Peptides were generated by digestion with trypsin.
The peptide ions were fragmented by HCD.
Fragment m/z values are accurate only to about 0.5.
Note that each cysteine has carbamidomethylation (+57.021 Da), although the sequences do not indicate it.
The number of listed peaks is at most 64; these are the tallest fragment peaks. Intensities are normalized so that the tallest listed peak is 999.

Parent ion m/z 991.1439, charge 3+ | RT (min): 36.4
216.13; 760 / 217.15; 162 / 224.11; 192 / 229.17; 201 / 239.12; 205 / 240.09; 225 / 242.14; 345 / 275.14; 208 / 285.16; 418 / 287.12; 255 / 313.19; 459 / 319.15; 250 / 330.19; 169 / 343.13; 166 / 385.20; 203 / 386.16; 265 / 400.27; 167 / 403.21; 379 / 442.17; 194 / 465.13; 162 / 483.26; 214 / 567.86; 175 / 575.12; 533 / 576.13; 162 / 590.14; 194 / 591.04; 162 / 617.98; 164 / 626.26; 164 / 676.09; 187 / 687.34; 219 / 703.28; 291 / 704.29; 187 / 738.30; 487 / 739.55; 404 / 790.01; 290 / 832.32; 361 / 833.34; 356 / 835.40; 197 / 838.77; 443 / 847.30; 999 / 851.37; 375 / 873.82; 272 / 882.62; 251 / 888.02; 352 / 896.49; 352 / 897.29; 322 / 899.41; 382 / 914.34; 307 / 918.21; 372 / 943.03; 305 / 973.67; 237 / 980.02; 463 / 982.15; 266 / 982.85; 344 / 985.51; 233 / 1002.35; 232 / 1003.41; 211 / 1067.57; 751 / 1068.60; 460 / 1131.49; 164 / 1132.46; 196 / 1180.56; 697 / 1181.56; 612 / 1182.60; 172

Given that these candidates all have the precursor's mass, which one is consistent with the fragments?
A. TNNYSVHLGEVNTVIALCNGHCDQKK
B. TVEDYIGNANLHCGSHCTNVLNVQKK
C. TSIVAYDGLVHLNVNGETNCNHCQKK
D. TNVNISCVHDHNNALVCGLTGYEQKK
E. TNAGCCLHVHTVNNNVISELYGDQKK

Option E, TNAGCCLHVHTVNNNVISELYGDQKK. The b and y ion matches total 5 for A, 5 for B, 2 for C, 6 for D and 17 for E.

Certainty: secure
Fragment ions: 216.13 b2, 275.14 y2, 287.12 b3, 385.20 y3-18, 386.16 y3-17, 403.21 y3, 575.12 y5, 576.13 y5 isotope, 626.26 b11^2, 738.30 y6, 790.01 b14^2, 847.30 b15^2, 851.37 y7, 896.49 b16^2, 914.34 b8, 980.02 y17^2, 1067.57 y9, 1068.60 y9 isotope, 1132.46 b10-18, 1180.56 y10, 1181.56 y10 isotope